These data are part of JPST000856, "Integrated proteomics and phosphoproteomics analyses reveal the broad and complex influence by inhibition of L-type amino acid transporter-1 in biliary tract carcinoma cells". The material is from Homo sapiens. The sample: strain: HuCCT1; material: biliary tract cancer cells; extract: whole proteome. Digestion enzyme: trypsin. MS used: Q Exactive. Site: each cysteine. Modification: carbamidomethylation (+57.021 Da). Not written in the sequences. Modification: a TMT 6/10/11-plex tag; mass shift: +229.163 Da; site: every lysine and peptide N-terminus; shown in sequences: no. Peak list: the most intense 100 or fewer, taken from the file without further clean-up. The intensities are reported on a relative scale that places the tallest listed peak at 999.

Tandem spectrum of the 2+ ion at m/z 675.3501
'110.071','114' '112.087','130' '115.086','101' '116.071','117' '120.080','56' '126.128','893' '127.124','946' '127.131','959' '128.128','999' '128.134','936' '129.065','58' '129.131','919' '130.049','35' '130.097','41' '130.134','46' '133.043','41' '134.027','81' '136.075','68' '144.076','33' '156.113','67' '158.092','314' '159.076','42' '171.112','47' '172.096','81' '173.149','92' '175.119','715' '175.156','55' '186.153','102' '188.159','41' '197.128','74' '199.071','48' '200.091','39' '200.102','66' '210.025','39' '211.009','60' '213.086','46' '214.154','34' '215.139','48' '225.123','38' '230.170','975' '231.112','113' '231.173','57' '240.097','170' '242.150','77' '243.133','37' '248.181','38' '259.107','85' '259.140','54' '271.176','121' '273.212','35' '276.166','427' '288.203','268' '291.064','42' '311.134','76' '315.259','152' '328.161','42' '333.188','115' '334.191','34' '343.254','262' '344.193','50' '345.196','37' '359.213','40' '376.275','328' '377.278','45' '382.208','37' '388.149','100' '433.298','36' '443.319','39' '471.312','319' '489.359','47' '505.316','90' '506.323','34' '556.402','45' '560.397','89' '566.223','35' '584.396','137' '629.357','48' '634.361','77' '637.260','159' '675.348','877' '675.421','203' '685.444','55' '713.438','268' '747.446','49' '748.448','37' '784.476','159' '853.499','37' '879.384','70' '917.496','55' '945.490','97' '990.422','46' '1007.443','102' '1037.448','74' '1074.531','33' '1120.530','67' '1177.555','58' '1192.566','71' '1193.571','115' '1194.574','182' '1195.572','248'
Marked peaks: -
Assignment: unassigned
Measured neutral mass: 1348.686 Da